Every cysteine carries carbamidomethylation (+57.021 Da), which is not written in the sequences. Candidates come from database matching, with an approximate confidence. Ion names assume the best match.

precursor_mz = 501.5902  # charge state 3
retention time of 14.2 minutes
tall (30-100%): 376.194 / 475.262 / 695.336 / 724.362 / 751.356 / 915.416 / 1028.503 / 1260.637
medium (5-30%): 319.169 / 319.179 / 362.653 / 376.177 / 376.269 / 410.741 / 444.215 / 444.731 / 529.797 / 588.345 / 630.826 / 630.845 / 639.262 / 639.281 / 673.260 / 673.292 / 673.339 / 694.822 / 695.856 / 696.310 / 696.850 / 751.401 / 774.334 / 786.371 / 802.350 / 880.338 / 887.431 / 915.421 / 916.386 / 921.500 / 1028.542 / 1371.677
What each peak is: y3 +SGR = 319.169, y4 +G = 376.194, y5 +V = 475.262, y6 +L = 588.345, y7 +Y = 751.401, y9 +GI = 921.500, y10++ +H = 529.797, y12 +SD = 1260.637, y12++ = 630.826, y13++ +E = 695.336, b6 = 639.281, b8 +IY = 915.421, b9 +L = 1028.503, y13-H2O = 1371.677, a8 = 887.431
Suggested sequence: LESDHGIYLVGSGR
How sure: 99%
Calculated monoisotopic mass: 1501.7525 Da
Error: -2.5 ppm
Backbone bonds with an ion: 10 of 13
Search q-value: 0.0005
Neutral mass: 1501.749 Da
Residues the ladder does not order: S3-D4, S12-R14

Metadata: Enzyme used for proteolysis: trypsin. Instrument: autoflex; fragmentation: CID.